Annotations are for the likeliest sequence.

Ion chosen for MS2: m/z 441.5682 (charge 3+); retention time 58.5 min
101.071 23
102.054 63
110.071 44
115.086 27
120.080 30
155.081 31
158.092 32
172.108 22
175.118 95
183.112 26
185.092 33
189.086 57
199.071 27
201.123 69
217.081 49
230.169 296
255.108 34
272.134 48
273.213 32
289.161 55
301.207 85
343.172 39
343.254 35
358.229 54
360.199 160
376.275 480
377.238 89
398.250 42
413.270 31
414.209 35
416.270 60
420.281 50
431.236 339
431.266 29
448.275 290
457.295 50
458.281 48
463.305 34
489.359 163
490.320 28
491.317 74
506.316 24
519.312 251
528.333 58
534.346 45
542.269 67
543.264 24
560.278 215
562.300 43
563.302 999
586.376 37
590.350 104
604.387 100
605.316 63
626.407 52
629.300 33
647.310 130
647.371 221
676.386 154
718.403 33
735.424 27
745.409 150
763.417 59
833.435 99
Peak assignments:
175.12 → y1 +R
289.16 → y2 +N
360.20 → y3 +A
431.24 → y4 +A
560.28 → y5 +E
647.31 → y6 +S
377.24 → b1 +[TMT6plex]-F
448.28 → b2 +A
563.30 → b3 +D
676.39 → b4 +L
763.42 → b5 +S
158.09 → y1-NH3
272.13 → y2-NH3
343.17 → y3-NH3
414.21 → y4-NH3
542.27 → y5-H2O
629.30 → y6-H2O
745.41 → b5-H2O
420.28 → a2
735.42 → a5
183.11 → int(LS-H2O)
189.09 → int(SE-CO)
199.07 → int(SE-H2O)
201.12 → int(LS)
217.08 → int(SE)
102.05 → immonium E
120.08 → immonium F
230.17 → tag ion
Putative IDs:
  [TMT6plex]-FADLSEAANR [99%]
Mods: a TMT 6/10/11-plex tag on the N-terminus
Precursor error: -0.1 ppm
Share of listed intensity explained: 58%
Observed mass: 1321.683 Da
Likely also present: [TMT6plex]-AFAAGADIK[TMT6plex], 3+, precursor 441.27. Ions: y1 376.28, y2 489.36, b3 519.31, b4 590.35, y3 604.39, b5 647.37, b6 718.40, b7 833.44

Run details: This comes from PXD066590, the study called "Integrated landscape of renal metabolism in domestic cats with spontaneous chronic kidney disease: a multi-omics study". The sample comes from Felis catus. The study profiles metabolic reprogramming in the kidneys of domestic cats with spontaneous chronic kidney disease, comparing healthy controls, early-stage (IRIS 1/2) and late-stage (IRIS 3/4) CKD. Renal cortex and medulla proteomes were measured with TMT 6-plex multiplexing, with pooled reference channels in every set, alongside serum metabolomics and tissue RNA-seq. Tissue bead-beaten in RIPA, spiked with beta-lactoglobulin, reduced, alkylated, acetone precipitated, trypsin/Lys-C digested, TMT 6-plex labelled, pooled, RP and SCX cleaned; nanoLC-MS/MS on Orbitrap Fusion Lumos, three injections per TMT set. The digest was prepared with trypsin. Mass spectrometer used: Orbitrap Fusion Lumos.